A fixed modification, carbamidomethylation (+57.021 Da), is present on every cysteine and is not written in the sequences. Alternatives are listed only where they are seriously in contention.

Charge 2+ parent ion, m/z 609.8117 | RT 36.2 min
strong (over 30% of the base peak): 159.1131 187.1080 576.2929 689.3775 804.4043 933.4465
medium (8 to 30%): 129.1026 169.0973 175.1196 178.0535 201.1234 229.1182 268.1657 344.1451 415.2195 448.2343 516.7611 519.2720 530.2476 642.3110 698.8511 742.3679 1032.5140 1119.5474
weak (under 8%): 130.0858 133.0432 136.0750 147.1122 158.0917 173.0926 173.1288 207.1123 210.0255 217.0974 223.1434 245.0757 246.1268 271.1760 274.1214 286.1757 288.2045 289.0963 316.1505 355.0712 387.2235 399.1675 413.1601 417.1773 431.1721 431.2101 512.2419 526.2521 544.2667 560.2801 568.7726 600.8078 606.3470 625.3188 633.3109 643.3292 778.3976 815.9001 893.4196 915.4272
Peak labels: 133.0432 (imm(C(cam))), 158.0917 (y1-NH3), 159.1131 (a2), 169.0973 (b2-H2O), 175.1196 (y1), 187.1080 (b2), 201.1234 (int VE-CO), 229.1182 (int VE), 245.0757 (int ED), 246.1268 (int CL-CO), 268.1657 (b3-H2O), 271.1760 (y2-NH3), 274.1214 (int CL), 286.1757 (b3), 288.2045 (y2), 289.0963 (int GAC), 316.1505 (int SVE), 344.1451 (int VED), 387.2235 (a4), 415.2195 (b4), 431.2101 (y3-NH3), 448.2343 (y3), 516.7611 (y9²⁺), 519.2720 (y4), 530.2476 (b5), 560.2801 (y10²⁺), 576.2929 (y5), 600.8078 (precursor-H2O²⁺), 625.3188 (b6-H2O), 643.3292 (b6), 689.3775 (y6), 804.4043 (y7), 933.4465 (y8), 1032.5140 (y9), 1119.5474 (y10)
Possible sequences: {"VSVEDIGACLR": 0.99}
Bond coverage: 10 of 10 | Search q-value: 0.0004 | Source protein: Myosin, essential light chain (mlcE, P09402) | Position in protein: 23-33 | Order taken from the database: none

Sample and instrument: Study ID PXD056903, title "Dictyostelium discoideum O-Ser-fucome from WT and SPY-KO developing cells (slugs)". organism=Dictyostelium discoideum. Recorded for this sample: strain: AX3; genotype: wild type; treatment: immunoprecipitation with anti-O-Ser-fucose antibody; extract: anti-FOS immunoprecipitate. Proteolysis: trypsin. Fragmentation: HCD; instrument: Q Exactive Plus.